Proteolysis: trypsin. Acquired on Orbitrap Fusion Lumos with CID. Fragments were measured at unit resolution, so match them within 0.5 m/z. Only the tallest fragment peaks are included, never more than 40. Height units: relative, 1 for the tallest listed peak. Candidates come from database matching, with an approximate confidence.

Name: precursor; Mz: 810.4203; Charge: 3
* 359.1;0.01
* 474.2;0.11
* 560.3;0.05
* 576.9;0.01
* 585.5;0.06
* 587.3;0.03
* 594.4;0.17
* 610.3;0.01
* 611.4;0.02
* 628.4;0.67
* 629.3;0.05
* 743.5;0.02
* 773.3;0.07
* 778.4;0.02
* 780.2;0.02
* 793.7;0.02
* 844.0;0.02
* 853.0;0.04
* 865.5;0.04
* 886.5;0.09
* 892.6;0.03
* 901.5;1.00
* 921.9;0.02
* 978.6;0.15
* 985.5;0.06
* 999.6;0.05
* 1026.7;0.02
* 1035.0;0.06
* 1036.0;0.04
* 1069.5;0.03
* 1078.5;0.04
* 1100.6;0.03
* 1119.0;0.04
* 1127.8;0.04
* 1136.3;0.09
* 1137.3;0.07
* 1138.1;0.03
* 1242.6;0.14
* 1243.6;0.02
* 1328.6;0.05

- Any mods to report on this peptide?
  Yes. What should be reported: a TMT 6/10/11-plex tag on the N-terminus and carbamidomethylation on C10.

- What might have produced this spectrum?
  (+229.16)-EDLWILQDQC(+57.02)RDPAVSVR
Confidence in the match: near certain

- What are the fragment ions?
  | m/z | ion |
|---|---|
| 359.1 | b1 |
| 474.2 | b2 |
| 585.5 | y10-H2O(2+) |
| 587.3 | b3 |
| 594.4 | y10(2+) |
| 628.4 | y6 |
| 629.3 | y6 isotope |
| 743.5 | y7 |
| 773.3 | b4 |
| 844.0 | b11(2+) |
| 886.5 | b5 |
| 892.6 | b12-H2O(2+) |
| 901.5 | b12(2+) |
| 921.9 | y15(2+) |
| 978.6 | y16(2+) |
| 985.5 | b14(2+) |
| 999.6 | b6 |
| 1035.0 | b15(2+) |
| 1078.5 | b16(2+) |
| 1119.0 | b17-H2O(2+) |
| 1242.6 | b8 |
| 1243.6 | b8 isotope |

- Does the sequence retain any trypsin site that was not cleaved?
  1: after R11.

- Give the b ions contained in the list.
  b1, b2, b3, b4, b5, b6, b8, b11, b12, b14, b15 and b16.